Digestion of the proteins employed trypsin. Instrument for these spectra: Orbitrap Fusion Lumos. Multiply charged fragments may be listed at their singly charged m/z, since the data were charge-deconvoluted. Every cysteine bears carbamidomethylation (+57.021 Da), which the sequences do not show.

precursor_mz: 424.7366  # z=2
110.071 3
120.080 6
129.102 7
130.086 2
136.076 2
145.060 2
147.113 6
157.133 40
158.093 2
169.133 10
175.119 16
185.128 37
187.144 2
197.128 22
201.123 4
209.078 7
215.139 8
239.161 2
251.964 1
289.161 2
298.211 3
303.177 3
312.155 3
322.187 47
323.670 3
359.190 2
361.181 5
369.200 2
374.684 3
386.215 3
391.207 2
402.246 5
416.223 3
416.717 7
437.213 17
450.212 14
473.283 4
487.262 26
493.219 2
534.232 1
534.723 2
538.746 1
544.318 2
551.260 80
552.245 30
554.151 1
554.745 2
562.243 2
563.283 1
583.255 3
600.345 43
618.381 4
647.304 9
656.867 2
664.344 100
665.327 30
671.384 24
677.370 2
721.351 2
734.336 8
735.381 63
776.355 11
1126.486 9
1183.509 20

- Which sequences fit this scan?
  LAITM(+15.99)QR
ID confidence: very strong

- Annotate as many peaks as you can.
  175.119 y1, 303.177 y2, 450.212 y3, 551.260 y4, 664.344 y5, 735.381 y6, 185.128 b2, 298.211 b3, 158.093 y1-NH3, 386.215 y3-CH4SO, 487.262 y4-CH4SO, 534.232 y4-NH3, 600.345 y5-CH4SO, 323.670 y5-H2O++, 671.384 y6-CH4SO, 359.190 y6-H2O++, 157.133 a2, 416.223 p-NH3++, 187.144 int. IT-CO, 197.128 int. IT-H2O, 215.139 int. IT

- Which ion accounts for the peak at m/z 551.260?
  Peak m/z 551.260 -> y4: the last 4 residues (TMQR), charge 1+.

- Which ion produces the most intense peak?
  m/z 664.344: y5, the last 5 residues (ITMQR), charge 1+.